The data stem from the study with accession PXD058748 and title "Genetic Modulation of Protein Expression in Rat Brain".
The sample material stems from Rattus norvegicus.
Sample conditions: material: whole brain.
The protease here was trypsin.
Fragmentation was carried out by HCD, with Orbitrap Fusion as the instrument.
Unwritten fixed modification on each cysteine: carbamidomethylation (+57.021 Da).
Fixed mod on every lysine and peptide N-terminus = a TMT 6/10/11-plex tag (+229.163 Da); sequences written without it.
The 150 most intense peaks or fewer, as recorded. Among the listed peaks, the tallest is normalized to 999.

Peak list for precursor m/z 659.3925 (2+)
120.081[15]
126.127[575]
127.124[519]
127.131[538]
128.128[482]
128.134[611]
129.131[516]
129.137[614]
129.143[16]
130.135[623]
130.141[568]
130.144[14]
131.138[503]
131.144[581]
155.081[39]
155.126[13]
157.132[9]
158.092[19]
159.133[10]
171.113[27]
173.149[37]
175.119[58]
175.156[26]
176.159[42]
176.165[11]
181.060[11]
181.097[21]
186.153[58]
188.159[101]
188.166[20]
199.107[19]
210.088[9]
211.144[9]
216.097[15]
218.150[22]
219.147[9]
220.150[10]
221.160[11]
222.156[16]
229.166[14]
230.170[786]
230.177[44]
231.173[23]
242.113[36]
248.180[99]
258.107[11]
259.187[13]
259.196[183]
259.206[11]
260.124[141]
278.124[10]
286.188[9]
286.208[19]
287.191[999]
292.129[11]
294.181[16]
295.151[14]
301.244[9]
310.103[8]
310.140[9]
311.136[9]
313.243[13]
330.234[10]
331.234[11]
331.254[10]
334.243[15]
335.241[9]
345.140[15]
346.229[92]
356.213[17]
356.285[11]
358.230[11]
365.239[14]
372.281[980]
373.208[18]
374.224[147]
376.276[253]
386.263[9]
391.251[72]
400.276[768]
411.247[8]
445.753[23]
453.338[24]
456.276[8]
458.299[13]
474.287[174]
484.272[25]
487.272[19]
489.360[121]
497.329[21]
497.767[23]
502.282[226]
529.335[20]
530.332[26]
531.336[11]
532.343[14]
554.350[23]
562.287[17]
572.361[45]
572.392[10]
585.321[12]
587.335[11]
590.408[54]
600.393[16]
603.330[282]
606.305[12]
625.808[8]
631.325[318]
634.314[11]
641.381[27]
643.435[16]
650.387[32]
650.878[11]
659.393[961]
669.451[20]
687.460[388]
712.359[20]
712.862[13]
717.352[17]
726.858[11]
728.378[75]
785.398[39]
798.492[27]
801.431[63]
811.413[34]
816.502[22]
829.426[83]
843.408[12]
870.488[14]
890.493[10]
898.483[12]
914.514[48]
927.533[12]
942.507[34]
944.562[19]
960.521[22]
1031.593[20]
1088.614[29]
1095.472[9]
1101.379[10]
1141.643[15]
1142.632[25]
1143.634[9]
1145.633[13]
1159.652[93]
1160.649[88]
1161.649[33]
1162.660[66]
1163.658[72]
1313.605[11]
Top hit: GSQEPTLK, 99%
PTMs: only the fixed ones; Mass error: -0.1 ppm; Matched intensity: 75%; Backbone bonds with an ion: 7 of 7; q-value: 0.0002; Stretches of unproven order: none
Fragment ions: 376.28 y1 +K; 489.36 y2 +L; 590.41 y3 +T; 687.46 y4 +P; 816.50 y5 +E; 944.56 y6 +Q; 1031.59 y7 +S; 287.19 b1 +G; 374.22 b2 +S; 502.28 b3 +Q; 631.33 b4 +E; 728.38 b5 +P; 829.43 b6 +T; 942.51 b7 +L; 572.39 y3-H2O; 669.45 y4-H2O; 798.49 y5-H2O; 927.53 y6-NH3; 356.21 b2-H2O; 484.27 b3-H2O; 811.41 b6-H2O; 259.20 a1; 346.23 a2; 474.29 a3; 603.33 a4; 801.43 a6; 914.51 a7; 650.39 prec-H2O++; 650.88 prec-NH3++; 659.39 prec++; 171.11 int PT-CO; 181.10 int PT-H2O; 199.11 int PT; 216.10 int SQ; 258.11 int QE; 345.14 int SQE; 230.17 intact tag; 126.13 tag reporter; 127.12 tag reporter; 127.13 tag reporter; 128.13 tag reporter; 128.13 tag reporter; 129.13 tag reporter; 129.14 tag reporter; 129.14 tag reporter; 130.14 tag reporter; 130.14 tag reporter; 130.14 tag reporter; 131.14 tag reporter; 131.14 tag reporter; 231.17 intact tag isotope